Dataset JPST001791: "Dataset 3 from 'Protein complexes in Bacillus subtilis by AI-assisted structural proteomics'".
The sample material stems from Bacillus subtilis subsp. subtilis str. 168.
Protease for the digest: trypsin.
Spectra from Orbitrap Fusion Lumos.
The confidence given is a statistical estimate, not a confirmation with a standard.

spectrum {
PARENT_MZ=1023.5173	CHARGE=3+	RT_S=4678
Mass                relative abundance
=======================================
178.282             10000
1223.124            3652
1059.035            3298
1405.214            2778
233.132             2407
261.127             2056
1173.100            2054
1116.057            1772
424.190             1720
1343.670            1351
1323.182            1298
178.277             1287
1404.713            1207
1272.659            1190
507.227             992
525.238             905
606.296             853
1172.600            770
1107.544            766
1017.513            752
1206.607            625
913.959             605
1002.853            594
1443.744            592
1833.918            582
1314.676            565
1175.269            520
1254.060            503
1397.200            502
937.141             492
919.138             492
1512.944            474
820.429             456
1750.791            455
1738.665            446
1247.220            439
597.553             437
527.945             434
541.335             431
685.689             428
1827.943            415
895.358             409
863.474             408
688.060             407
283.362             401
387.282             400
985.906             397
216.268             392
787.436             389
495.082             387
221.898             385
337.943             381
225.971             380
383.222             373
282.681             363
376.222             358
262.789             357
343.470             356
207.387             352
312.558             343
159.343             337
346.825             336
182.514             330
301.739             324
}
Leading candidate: M[Oxidation]IYTVTLNPSVDYIVHVEDFTVGGLNR [90%]
Molecular formula: C138H214N34O43S
Calculated monoisotopic mass: 3067.5325 Da
Mass error: -0.8 ppm
Backbone bonds with an ion: 12 of 26
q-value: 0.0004
Protein match: 1-phosphofructokinase (fruK, O31714)
Position in protein: 1-27
Organism: Bacillus subtilis
Observed mass: 3067.530 Da
Order not shown by the fragments: M1-I2, P9-V11, D12-V15, E18-D19, F20-R27
Labelled peaks: 233.132 = a2 | 261.127 = b2 | 376.222 = internal YIV | 424.190 = b3 | 507.227 = b4-H2O | 525.238 = b4 | 606.296 = b5-H2O | 820.429 = b7-H2O | 863.474 = y8 | 1017.513 = precursor-H2O+++ | 1059.035 = y19++ | 1107.544 = y10 | 1116.057 = y20++ | 1172.600 = y21++ | 1173.100 = y21++ M+1 | 1206.607 = y11 | 1223.124 = y22++ | 1272.659 = y23++ | 1314.676 = y24-NH3++ | 1323.182 = y24++ | 1343.670 = y12 | 1404.713 = y25++ | 1405.214 = y25++ M+1 | 1833.918 = y16